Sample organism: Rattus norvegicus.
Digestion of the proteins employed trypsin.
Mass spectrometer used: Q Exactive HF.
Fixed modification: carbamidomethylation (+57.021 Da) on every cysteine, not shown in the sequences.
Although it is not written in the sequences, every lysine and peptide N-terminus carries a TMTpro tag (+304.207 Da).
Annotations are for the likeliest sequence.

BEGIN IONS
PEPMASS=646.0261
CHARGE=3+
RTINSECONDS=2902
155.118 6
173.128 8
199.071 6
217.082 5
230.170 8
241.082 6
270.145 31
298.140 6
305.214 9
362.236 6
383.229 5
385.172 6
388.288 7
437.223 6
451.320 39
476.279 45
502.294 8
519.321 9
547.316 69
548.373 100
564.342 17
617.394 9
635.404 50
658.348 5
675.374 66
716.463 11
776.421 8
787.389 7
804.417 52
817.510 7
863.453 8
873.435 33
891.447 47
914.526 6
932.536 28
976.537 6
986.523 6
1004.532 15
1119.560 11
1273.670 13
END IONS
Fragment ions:
- 451.320: y1
- 548.373: y2
- 635.404: y3
- 817.510: y5
- 932.536: y6
- 362.236: b1
- 476.279: b2
- 547.316: b3
- 675.374: b4
- 804.417: b5
- 891.447: b6
- 1004.532: b7
- 1119.560: b8
- 617.394: y3-H2O
- 716.463: y4-H2O
- 914.526: y6-H2O
- 658.348: b4-NH3
- 787.389: b5-NH3
- 873.435: b6-H2O
- 986.523: b7-H2O
- 519.321: a3
- 776.421: a5
- 863.453: a6
- 976.537: a7
- 199.071: internal DT[Dehydrated]
- 217.082: internal ES
- 270.145: internal T[Dehydrated]VS
- 298.140: internal DT[Dehydrated]V
- 385.172: internal DT[Dehydrated]VS
- 305.214: cleaved tag
Putative peptide: GNAQESLDT[Dehydrated]VSPK 0.70
Precursor neutral mass: 1935.056 Da